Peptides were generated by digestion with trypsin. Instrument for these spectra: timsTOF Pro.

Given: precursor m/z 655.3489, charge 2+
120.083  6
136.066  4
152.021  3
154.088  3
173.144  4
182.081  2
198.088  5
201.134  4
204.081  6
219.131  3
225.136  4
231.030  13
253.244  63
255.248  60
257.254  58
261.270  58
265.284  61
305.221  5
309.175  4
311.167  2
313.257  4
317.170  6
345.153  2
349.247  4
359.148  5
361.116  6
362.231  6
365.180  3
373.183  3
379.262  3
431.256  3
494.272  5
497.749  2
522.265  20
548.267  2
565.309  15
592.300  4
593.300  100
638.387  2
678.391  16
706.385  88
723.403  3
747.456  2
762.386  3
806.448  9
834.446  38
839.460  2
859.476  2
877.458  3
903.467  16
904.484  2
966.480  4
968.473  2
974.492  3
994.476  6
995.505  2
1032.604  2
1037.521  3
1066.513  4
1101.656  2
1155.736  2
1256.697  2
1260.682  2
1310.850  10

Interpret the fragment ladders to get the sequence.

The precursor appears at m/z 655.3489 with charge 2+; its neutral mass is 1308.683 Da.

Start at 1.007 (a proton) and follow the b series from the N-terminus:
b1 362.231: +361.224 = G with the terminal +304.21
b2 522.265: +160.034 = C(+57.02)
b3 593.300: +71.035 = A
b4 706.385: +113.085 = L/I
b5 834.446: +128.061 = Q
b6 994.476: +160.030 = C(+57.02)
What remains between the final b ion and the whole peptide (MH+, less water)? 297.20 = a stretch of undetermined residues

So far the sequence reads (+304.21)-GC(+57.02)ALQC(+57.02)<297.20>, with masses in place of the unread parts. Any L could be I.

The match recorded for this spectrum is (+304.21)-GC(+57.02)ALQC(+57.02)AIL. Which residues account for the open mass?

297.20 = AIL (calculated 297.205)
Whole peptide: calculated 1308.685 Da, measured 1308.683.

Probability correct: 0.95
Assigned peaks:
362.231 b1
522.265 b2
593.300 b3
706.385 b4
834.446 b5
994.476 b6
494.272 a2
565.309 a3
678.391 a4
806.448 a5
966.480 a6